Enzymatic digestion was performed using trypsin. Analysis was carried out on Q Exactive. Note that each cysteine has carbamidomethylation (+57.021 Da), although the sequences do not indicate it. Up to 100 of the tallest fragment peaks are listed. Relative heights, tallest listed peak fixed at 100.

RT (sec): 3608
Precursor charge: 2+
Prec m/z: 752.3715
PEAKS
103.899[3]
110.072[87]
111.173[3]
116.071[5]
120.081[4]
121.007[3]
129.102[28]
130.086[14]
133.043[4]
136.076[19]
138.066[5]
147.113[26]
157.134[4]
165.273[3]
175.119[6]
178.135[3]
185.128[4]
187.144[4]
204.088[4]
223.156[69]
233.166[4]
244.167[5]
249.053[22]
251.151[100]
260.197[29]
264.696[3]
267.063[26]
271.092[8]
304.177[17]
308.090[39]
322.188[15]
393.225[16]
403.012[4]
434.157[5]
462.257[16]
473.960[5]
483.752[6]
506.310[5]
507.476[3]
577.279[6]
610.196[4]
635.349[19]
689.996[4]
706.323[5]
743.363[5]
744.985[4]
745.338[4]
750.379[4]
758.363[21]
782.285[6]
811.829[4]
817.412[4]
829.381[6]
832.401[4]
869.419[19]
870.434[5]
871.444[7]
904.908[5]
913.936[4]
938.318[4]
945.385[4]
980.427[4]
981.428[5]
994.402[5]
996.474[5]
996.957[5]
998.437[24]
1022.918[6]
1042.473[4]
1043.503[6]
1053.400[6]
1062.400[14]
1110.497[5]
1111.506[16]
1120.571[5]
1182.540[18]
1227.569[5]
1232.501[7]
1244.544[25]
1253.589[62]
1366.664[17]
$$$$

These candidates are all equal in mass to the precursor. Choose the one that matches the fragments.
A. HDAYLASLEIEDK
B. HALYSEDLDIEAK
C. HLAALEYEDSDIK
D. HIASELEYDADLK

C, sequence HLAALEYEDSDIK. Matched b and y ions by option: 3 for A, 4 for B, 17 for C and 8 for D.

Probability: 99%
Interpreted peaks: 147.113: y1; 260.197: y2; 462.257: y4; 577.279: y5; 706.323: y6; 998.437: y8; 1111.506: y9; 1182.540: y10; 1253.589: y11; 1366.664: y12; 251.151: b2; 322.188: b3; 393.225: b4; 506.310: b5; 635.349: b6; 1042.473: b9; 1244.544: b11; 129.102: y1-H2O; 130.086: y1-NH3; 980.427: y8-H2O; 304.177: b3-H2O; 223.156: a2; 743.363: parent-H2O++; 157.134: internal LA-CO; 185.128: internal LA; 110.072: Imm-H; 136.076: Imm-Y; 981.428: y8-H2O iso1